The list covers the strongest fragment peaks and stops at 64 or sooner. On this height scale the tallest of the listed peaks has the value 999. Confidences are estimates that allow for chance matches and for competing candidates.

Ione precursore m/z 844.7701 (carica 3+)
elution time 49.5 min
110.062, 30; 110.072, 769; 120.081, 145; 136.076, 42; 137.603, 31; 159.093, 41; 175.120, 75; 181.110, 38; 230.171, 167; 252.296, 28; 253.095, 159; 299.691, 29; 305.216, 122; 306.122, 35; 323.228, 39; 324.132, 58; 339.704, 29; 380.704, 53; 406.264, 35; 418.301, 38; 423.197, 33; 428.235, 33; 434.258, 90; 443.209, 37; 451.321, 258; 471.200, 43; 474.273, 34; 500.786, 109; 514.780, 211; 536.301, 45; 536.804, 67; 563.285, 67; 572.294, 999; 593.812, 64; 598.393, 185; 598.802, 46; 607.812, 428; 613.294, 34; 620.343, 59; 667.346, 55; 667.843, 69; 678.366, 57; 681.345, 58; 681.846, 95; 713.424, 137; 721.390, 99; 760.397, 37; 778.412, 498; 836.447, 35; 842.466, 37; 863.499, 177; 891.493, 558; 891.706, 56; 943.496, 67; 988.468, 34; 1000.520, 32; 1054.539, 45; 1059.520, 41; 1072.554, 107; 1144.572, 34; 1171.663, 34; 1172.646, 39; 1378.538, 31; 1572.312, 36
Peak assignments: 572.294 is b7^2+, 110.072 is imm. H, 891.493 is b5, 778.412 is b4, 607.812 is b8^2+, 451.321 is y1, 514.780 is b6^2+, 598.393 is y2, 863.499 is a5, 253.095 is HD internal, 120.081 is imm. F, 713.424 is y3, 305.216 is cleaved tag, 1072.554 is y6, 721.390 is b3, 681.846 is b9^2+ 13C, 434.258 is b1, 563.285 is b7-H2O^2+, 943.496 is y5, 620.343 is b2, 324.132 is HDA internal, 681.345 is b9^2+, 598.802 is b8-H2O^2+, 1054.539 is y6-H2O, 471.200 is HDAF internal, 159.093 is imm. W, 842.466 is y4, 760.397 is b4-H2O, 406.264 is a1
Top hit: (tmtpro)-EWTGLHDAFVETEDFK(tmtpro)
Match probability: 99%
Could also be: none in contention
PTMs: a TMTpro tag on the N-terminus and a TMTpro tag on K16 | Elemental formula: C104[13C]14H172N22[15N]4O35 | Monoisotopic mass: 2531.2829 Da | Mass error: +2.2 ppm | Share of listed intensity explained: 77% | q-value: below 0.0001 | From protein: Sphingomyelin phosphodiesterase 2 (Smpd2, O70572) | Taxon: Mus musculus | Residues whose order the peaks leave open: none

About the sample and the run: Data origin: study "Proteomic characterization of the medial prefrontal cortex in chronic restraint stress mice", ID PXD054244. Species: Mus musculus. Recorded for this sample: material: medial prefrontal cortex. The digestion used trypsin. The mass spectrometer was Orbitrap Fusion Lumos.